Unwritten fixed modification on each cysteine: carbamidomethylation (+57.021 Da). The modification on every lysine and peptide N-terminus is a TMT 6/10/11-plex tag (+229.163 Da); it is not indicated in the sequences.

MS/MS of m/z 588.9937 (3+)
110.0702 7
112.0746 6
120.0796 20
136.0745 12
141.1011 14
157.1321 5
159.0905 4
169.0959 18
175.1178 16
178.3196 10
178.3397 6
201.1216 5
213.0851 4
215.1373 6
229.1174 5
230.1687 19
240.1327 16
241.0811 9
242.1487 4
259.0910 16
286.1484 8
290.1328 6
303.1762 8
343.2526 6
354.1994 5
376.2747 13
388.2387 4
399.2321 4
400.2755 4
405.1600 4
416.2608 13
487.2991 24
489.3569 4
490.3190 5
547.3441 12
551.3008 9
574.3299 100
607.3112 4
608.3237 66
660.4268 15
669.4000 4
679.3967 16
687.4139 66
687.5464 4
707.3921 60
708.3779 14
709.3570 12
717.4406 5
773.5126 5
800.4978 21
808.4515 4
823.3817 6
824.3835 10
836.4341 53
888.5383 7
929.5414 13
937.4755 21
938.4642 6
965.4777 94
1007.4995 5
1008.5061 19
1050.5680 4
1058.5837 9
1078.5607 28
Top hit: TGYGVEELISALQR
Match confidence: secure
Close rivals: -
Formula: C75[13C]4H130N19[15N]O25 | Error: -1.6 ppm | Intensity explained: 71% | Bonds covered: 12 of 13 | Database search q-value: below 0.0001 | From protein: Nitric oxide-associated protein 1 (NOA1, Q8NC60) | Protein positions: 320-333 | Organism: Homo sapiens | Precursor neutral mass: 1763.959 Da | Residues the ladder does not order: T1-G2
Fragment assignments: 175.1178 is y1, 303.1762 is y2, 416.2608 is y3, 487.2991 is y4, 574.3299 is y5, 687.4139 is y6, 800.4978 is y7, 929.5414 is y8, 1058.5837 is y9, 388.2387 is b2, 551.3008 is b3, 608.3237 is b4, 707.3921 is b5, 836.4341 is b6, 965.4777 is b7, 1078.5607 is b8, 286.1484 is y2-NH3, 399.2321 is y3-NH3, 669.4000 is y6-H2O, 679.3967 is a5, 937.4755 is a7, 1050.5680 is a8, 201.1216 is int(IS), 229.1174 is int(VE), 241.0811 is int(EE-H2O), 242.1487 is int(LQ), 259.0910 is int(EE), 136.0745 is imm Y, 230.1687 is tag ion

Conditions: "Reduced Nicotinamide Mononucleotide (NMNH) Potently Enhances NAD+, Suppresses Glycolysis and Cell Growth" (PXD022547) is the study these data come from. Derived from Homo sapiens. Sample conditions: material: cultured cells. Enzyme used for proteolysis: trypsin. For these measurements the instrument was Orbitrap Fusion Lumos and fragmentation was done by HCD.